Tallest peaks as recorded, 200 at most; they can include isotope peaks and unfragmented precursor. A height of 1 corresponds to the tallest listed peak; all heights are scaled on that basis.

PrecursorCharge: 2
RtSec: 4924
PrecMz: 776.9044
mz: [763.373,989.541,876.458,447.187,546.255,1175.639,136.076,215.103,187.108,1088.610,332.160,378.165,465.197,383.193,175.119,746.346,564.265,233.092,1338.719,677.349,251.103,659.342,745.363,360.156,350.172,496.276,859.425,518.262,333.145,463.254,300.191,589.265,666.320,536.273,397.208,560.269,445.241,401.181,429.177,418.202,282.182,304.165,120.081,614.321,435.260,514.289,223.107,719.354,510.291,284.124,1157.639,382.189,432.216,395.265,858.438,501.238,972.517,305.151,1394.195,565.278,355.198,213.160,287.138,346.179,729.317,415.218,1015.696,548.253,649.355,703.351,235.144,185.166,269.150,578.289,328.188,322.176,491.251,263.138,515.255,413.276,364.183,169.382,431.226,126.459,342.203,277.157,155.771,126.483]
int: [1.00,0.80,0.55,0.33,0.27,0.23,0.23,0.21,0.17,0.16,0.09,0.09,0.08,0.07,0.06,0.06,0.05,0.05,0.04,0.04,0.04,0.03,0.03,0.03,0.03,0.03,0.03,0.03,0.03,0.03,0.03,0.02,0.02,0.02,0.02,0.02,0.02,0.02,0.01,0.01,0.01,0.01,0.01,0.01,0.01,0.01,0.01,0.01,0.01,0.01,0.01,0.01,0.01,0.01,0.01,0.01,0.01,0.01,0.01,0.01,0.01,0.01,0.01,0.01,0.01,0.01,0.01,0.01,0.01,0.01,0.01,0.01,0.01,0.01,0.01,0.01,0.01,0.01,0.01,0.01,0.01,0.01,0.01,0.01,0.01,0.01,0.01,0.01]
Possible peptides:
1. DVYSVILPTFNER, very strong
Modifications: none
Calculated mass: 1551.7933 Da
Intensity explained: 90%
Cleavages seen: 11 of 12
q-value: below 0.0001
Species: Sordaria macrospora
Explained peaks: 175.119 y1 +R | 304.165 y2 +E | 418.202 y3 +N | 565.278 y4 +F | 666.320 y5 +T | 763.373 y6 +P | 382.189 y6++ | 876.458 y7 +L | 989.541 y8 +I | 1088.610 y9 +V | 1175.639 y10 +S | 215.103 b2 +DV | 378.165 b3 +Y | 465.197 b4 +S | 564.265 b5 +V | 677.349 b6 +I | 287.138 y2-NH3 | 401.181 y3-NH3 | 745.363 y6-H2O | 746.346 y6-NH3 | 858.438 y7-H2O | 859.425 y7-NH3 | 972.517 y8-NH3 | 1157.639 y10-H2O | 360.156 b3-H2O | 447.187 b4-H2O | 546.255 b5-H2O | 659.342 b6-H2O | 187.108 a2 | 350.172 a3 | 536.273 a5 | 649.355 a6 | 185.166 internal VI-CO | 213.160 internal VI | 223.107 internal YS-CO | 233.092 internal YS-H2O | 235.144 internal VY-CO | 251.103 internal YS | 263.138 internal VY | 282.182 internal SVI-H2O | 300.191 internal SVI | 346.179 internal PTF | 413.276 internal SVIL | 463.254 internal YSVI | 589.265 internal PTFNE | 120.081 imm F | 136.076 imm Y

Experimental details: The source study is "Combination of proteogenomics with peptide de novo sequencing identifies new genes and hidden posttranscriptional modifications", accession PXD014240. Material from Sordaria macrospora was analysed. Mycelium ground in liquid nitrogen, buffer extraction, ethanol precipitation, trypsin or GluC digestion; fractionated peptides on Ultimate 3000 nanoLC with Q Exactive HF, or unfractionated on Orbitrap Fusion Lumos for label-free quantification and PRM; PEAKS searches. Conditions of this sample: strain: R19027 (wild type); genotype: wild type; genome: PRJNA391581; material: mycelium; time: 7 days; medium: BMM liquid medium; method: trypsin digestion, pH 8. The sample was digested using trypsin.